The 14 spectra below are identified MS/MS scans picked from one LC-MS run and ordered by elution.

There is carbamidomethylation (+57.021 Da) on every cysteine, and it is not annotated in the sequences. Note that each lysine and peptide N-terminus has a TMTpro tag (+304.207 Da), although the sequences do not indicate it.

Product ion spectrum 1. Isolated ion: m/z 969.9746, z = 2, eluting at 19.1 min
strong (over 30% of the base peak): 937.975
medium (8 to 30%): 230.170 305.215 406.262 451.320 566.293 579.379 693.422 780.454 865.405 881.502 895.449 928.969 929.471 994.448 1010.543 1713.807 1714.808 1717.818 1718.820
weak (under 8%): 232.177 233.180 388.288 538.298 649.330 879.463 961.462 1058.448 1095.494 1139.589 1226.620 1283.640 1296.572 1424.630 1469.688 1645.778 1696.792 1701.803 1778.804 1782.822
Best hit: TCM(ox)SEETSNQK 99%
Chemical formula: C65[13C]14H133N17[15N]4O30S2
Bonds covered: 10 of 10
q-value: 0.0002
Protein: Vascular endothelial zinc finger 1 (VEZF1, Q14119)
Organism: Homo sapiens
Neutral mass: 1937.935 Da
Peak assignments: y1+ 451.320; y2+ 579.379; y3+ 693.422; y4+ 780.454; y5+ 881.502; y6+ 1010.543; y7+ 1139.589; y8+ 1226.620; b1+ 406.262; b2+ 566.293; b6+ 1058.448; y10-CH4SO+ 1469.688; b3-CH4SO+ 649.330; b5-CH4SO+ 865.405; b6-CH4SO+ 994.448; b7-CH4SO+ 1095.494; b9-CH4SO+ 1296.572; b10-CH4SO+ 1424.630; a2+ 538.298; parent-CH4SO++ 937.975; parent-NH3++ 961.462; cleaved tag 305.215

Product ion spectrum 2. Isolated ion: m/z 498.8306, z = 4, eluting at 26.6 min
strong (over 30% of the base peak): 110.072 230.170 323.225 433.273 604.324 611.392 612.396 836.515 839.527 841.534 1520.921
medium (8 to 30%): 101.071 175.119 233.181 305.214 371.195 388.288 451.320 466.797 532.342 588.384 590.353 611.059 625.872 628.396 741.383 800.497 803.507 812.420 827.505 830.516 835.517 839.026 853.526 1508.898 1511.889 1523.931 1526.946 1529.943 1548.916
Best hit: KGESVKK 90%
Chemical formula: C65[13C]28H162N14[15N]8O23
Bonds covered: 2 of 6
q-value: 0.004
Protein: Poly(rC)-binding protein 2 (PCBP2, Q15366)
Organism: Homo sapiens
Neutral mass: 1991.293 Da
Peak assignments: y1+ 451.320; y6++ 628.396; cleaved tag 305.214

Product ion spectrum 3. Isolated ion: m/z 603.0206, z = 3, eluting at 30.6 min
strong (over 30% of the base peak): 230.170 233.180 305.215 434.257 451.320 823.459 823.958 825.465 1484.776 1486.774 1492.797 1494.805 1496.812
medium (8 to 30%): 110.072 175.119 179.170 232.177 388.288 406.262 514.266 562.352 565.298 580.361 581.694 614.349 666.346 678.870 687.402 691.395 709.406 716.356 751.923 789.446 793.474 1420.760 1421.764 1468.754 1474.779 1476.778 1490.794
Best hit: EMTKEEK 99%
Chemical formula: C60[13C]21H138N12[15N]6O24S
Bonds covered: 6 of 6
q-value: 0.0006
Protein: Translation initiation factor eIF2B subunit delta (EIF2B4, Q9UI10)
Organism: Homo sapiens
Neutral mass: 1806.040 Da
Peak assignments: y1+ 451.320; y2+ 580.361; y3+ 709.406; y6++ 687.402; b1+ 434.257; b2+ 565.298; b3+ 666.346; b5++ 614.349; b6++ 678.870; y2-H2O+ 562.352; y3-H2O+ 691.395; a1+ 406.262; cleaved tag 305.215

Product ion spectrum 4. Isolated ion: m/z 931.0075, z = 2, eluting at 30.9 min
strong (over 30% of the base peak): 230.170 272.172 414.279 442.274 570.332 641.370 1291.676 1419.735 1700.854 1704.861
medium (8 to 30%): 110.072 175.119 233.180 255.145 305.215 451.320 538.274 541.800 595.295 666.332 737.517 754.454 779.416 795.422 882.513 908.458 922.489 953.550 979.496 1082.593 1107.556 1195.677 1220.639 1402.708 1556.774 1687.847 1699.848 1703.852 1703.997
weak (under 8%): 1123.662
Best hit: HQALQAEIAGHEPR 99%
Chemical formula: C74[13C]7H130N24[15N]2O24
Bonds covered: 12 of 13
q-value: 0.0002
Protein: Spectrin alpha chain, non-erythrocytic 1 (SPTAN1, Q13813)
Organism: Homo sapiens
Neutral mass: 1860.000 Da
Peak assignments: y1+ 175.119; y2+ 272.172; y4+ 538.274; y5+ 595.295; y6+ 666.332; y7+ 779.416; y8+ 908.458; y9+ 979.496; y10+ 1107.556; y11+ 1220.639; y12+ 1291.676; y13+ 1419.735; b1+ 442.274; b2+ 570.332; b3+ 641.370; b4+ 754.454; b5+ 882.513; b6+ 953.550; b7+ 1082.593; b7++ 541.800; b8+ 1195.677; b12++ 795.422; y2-NH3+ 255.145; y13-NH3+ 1402.708; a1+ 414.279; parent-NH3++ 922.489; Imm-H 110.072; cleaved tag 305.215

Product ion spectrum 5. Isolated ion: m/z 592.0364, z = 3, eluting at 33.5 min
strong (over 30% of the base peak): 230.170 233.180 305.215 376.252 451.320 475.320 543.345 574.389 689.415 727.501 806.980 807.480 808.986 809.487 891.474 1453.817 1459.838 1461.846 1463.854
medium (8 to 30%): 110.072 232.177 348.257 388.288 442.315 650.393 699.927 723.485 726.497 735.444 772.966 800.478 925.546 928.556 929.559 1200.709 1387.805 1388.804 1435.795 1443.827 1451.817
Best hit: AVVDSDKK 99%
Chemical formula: C60[13C]21H139N13[15N]6O23
Bonds covered: 6 of 7
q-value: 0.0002
Protein: Probable ATP-dependent RNA helicase DDX46 (DDX46, Q7L014)
Organism: Homo sapiens
Neutral mass: 1773.087 Da
Peak assignments: y1+ 451.320; y2++ 442.315; y4++ 543.345; y5+ 1200.709; y6++ 650.393; y7++ 699.927; b1+ 376.252; b2+ 475.320; b3+ 574.389; b4+ 689.415; b6+ 891.474; a1+ 348.257; cleaved tag 305.215

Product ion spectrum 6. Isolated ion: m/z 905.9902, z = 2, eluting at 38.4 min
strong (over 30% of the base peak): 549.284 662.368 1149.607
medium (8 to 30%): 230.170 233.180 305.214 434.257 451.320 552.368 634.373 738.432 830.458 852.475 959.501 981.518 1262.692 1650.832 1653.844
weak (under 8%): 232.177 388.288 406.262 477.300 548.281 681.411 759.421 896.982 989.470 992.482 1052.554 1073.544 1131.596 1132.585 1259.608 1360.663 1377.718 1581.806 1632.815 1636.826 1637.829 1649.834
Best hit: EDLPAENGETK 99%
Chemical formula: C65[13C]14H129N15[15N]4O28
Bonds covered: 10 of 10
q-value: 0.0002
Protein: Non-histone chromosomal protein HMG-14 (HMGN1, P05114)
Organism: Homo sapiens
Neutral mass: 1809.966 Da
Peak assignments: y1+ 451.320; y2+ 552.368; y3+ 681.411; y4+ 738.432; y5+ 852.475; y6+ 981.518; y7+ 1052.554; y8+ 1149.607; y9+ 1262.692; y10+ 1377.718; b1+ 434.257; b2+ 549.284; b3+ 662.368; b4+ 759.421; b5+ 830.458; b6+ 959.501; b7+ 1073.544; b9+ 1259.608; b10+ 1360.663; y8-H2O+ 1131.596; y8-NH3+ 1132.585; a1+ 406.262; a3+ 634.373; parent-H2O++ 896.982; cleaved tag 305.214

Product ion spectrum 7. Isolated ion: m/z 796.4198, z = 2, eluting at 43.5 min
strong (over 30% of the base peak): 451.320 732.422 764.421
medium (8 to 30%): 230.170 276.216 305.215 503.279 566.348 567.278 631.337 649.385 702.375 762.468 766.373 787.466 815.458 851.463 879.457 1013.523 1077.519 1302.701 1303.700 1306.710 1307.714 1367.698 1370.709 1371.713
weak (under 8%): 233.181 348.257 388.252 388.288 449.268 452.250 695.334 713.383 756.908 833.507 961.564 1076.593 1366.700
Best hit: M(ox)DQAIM(ox)DK 99%
Chemical formula: C54[13C]14H116N12[15N]4O22S2
Bonds covered: 7 of 7
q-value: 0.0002
Neutral mass: 1590.825 Da
Peak assignments: y1+ 451.320; y2+ 566.348; y3+ 713.383; b1+ 452.250; b2+ 567.278; b3+ 695.334; b4+ 766.373; b5+ 879.457; y3-CH4SO+ 649.385; y4-CH4SO+ 762.468; y5-CH4SO+ 833.507; y6-CH4SO+ 961.564; y7-CH4SO+ 1076.593; b2-CH4SO+ 503.279; b3-CH4SO+ 631.337; b4-CH4SO+ 702.375; b5-CH4SO+ 815.458; b7-CH4SO+ 1077.519; a5+ 851.463; parent-CH4SO++ 764.421; cleaved tag 305.215

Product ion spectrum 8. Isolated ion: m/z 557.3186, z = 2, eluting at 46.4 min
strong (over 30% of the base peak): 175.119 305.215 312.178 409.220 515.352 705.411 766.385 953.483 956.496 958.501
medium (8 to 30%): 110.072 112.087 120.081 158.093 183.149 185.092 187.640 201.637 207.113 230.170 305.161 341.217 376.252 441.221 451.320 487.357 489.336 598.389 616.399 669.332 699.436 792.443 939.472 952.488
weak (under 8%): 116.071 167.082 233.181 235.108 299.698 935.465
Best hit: ALTDSFR 90%
Chemical formula: C43[13C]7H81N11[15N]2O15
Bonds covered: 5 of 6
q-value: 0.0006
Protein: Sorcin (SRI, P30626)
Organism: Homo sapiens
Neutral mass: 1112.623 Da
Peak assignments: y1+ 175.119; y3+ 409.220; b1+ 376.252; b2+ 489.336; b4+ 705.411; b5+ 792.443; y1-NH3+ 158.093; y2-NH3+ 305.161; Imm-R-NH3 112.087; Imm-F 120.081; cleaved tag 305.215

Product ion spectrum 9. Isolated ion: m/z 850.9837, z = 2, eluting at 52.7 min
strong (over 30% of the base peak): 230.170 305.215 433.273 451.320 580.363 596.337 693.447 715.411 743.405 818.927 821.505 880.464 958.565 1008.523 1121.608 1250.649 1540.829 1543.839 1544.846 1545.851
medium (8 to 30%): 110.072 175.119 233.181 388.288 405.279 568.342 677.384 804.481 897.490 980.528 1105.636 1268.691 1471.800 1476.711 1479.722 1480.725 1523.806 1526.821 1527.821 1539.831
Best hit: QYFHQLEK 99%
Chemical formula: C67[13C]14H123N15[15N]4O20
Bonds covered: 7 of 7
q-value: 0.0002
Protein: Leucine-rich PPR motif-containing protein, mitochondrial (LRPPRC, P42704)
Organism: Homo sapiens
Neutral mass: 1699.953 Da
Peak assignments: y1+ 451.320; y2+ 580.363; y3+ 693.447; y4+ 821.505; y5+ 958.565; y6+ 1105.636; y7+ 1268.691; b1+ 433.273; b2+ 596.337; b3+ 743.405; b4+ 880.464; b5+ 1008.523; b6+ 1121.608; b7+ 1250.649; y4-NH3+ 804.481; a1+ 405.279; a2+ 568.342; a3+ 715.411; a5+ 980.528; Imm-H 110.072; cleaved tag 305.215

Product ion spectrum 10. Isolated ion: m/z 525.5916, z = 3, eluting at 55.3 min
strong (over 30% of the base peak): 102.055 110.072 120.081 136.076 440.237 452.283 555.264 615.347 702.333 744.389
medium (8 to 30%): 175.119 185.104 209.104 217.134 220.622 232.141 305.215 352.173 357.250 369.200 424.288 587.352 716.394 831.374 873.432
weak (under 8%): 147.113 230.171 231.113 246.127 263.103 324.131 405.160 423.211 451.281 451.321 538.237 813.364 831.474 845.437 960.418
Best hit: FYEEFDAHGR 99%
Chemical formula: C66[13C]7H100N16[15N]2O21
Bonds covered: 9 of 9
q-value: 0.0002
Protein: General transcription and DNA repair factor IIH helicase subunit XPD (ERCC2, P18074)
Organism: Homo sapiens
Neutral mass: 1573.753 Da
Peak assignments: y1+ 175.119; y2+ 232.141; y3+ 369.200; y3++ 185.104; y4+ 440.237; y4++ 220.622; y5+ 555.264; y6+ 702.333; y7+ 831.374; y8+ 960.418; b1+ 452.283; b2+ 615.347; b3+ 744.389; b4+ 873.432; y3-NH3+ 352.173; y4-NH3+ 423.211; y5-NH3+ 538.237; y7-H2O+ 813.364; a1+ 424.288; a2+ 587.352; a3+ 716.394; a4+ 845.437; int. AH 209.104; int. FD 263.103; int. DAH 324.131; Imm-E 102.055; Imm-H 110.072; Imm-F 120.081; Imm-Y 136.076; cleaved tag 305.215

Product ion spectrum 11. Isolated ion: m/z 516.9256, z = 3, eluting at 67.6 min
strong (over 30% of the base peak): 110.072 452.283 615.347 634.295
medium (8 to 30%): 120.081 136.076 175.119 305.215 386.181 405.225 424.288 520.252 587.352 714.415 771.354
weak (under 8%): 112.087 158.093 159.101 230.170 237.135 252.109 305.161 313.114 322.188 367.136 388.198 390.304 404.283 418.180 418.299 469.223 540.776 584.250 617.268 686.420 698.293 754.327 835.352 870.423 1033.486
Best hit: FYVHNDM(ox)FR 99%
Chemical formula: C65[13C]7H102N16[15N]2O18S
Bonds covered: 8 of 8
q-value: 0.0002
Protein: Ras GTPase-activating protein-binding protein 2 (G3BP2, Q9UN86)
Organism: Homo sapiens
Neutral mass: 1547.755 Da
Peak assignments: y1+ 175.119; y2+ 322.188; y3+ 469.223; y4+ 584.250; y5+ 698.293; y6+ 835.352; y6++ 418.180; b1+ 452.283; b2+ 615.347; b3+ 714.415; b6++ 540.776; y1-NH3+ 158.093; y2-NH3+ 305.161; y3-CH4SO+ 405.225; y4-CH4SO+ 520.252; y5-CH4SO+ 634.295; y6-CH4SO+ 771.354; y6-CH4SO++ 386.181; y7-CH4SO+ 870.423; y8-CH4SO+ 1033.486; a1+ 424.288; a2+ 587.352; a3+ 686.420; int. VH 237.135; int. HN 252.109; int. HND 367.136; Imm-H 110.072; Imm-R-NH3 112.087; Imm-F 120.081; Imm-Y 136.076; cleaved tag 305.215

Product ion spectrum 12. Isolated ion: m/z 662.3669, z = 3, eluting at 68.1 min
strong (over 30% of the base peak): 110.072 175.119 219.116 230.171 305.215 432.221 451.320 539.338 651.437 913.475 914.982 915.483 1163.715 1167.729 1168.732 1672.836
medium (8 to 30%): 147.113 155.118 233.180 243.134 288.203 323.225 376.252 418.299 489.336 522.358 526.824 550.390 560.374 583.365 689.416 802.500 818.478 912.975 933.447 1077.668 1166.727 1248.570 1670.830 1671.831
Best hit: KWELICDQER 99%
Chemical formula: C75[13C]14H143N19[15N]4O25S
Bonds covered: 5 of 9
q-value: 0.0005
Neutral mass: 1984.079 Da
Peak assignments: y1+ 175.119; y3+ 432.221; y7+ 933.447; y9+ 1248.570; b3++ 526.824; b4++ 583.365; cleaved tag 305.215

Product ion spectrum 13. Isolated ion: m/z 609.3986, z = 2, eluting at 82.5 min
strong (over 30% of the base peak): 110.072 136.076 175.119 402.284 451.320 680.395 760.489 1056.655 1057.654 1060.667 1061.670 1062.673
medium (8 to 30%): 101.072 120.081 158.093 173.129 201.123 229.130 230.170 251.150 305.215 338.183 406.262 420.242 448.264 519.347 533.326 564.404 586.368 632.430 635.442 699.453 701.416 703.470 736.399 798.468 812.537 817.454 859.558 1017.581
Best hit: TLLAGVIAR 99%
Chemical formula: C49[13C]7H101N13[15N]2O14
Bonds covered: 7 of 8
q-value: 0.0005
Protein: Peroxisomal ATPase PEX1 (PEX1, O43933)
Organism: Homo sapiens
Neutral mass: 1216.783 Da
Peak assignments: y1+ 175.119; y6+ 586.368; y7+ 699.453; y8+ 812.537; b1+ 406.262; b2+ 519.347; b3+ 632.430; b4+ 703.470; b5+ 760.489; b6+ 859.558; y1-NH3+ 158.093; y2-NH3+ 229.130; cleaved tag 305.215

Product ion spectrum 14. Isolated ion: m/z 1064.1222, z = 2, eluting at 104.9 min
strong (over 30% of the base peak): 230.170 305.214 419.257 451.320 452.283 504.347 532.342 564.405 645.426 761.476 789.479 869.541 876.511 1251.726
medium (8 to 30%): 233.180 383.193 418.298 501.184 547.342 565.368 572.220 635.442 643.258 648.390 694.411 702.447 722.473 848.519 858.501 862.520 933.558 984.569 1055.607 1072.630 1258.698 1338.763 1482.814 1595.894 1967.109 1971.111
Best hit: NIIGSSPVADFSAIK 99%
Chemical formula: C84[13C]14H161N19[15N]4O28
Bonds covered: 13 of 14
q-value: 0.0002
Protein: Epidermal growth factor receptor substrate 15 (EPS15, P42566)
Organism: Homo sapiens
Neutral mass: 2126.230 Da
Peak assignments: y1+ 451.320; y2+ 564.405; y3+ 635.442; y4+ 722.473; y5+ 869.541; y6+ 984.569; y7+ 1055.607; y9+ 1251.726; y10+ 1338.763; y12+ 1482.814; y13+ 1595.894; b1+ 419.257; b2+ 532.342; b3+ 645.426; b4+ 702.447; b5+ 789.479; b6+ 876.511; b8+ 1072.630; b10+ 1258.698; b6-H2O+ 858.501; a2+ 504.347; a6+ 848.519; int. PVAD 383.193; cleaved tag 305.214

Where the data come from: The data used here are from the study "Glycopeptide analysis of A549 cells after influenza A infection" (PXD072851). Host proteins cross-linked to influenza A haemagglutinin were knocked down by siRNA in A549 cells, and the effect on the host proteome and on haemagglutinin glycosylation after infection was measured. Full proteome and glycopeptide-enriched samples were TMT-labelled, pooled and pre-fractionated before LC-MS/MS; these runs are full-proteome fractions of one TMT set. Protease used: trypsin. Fragmentation method: HCD.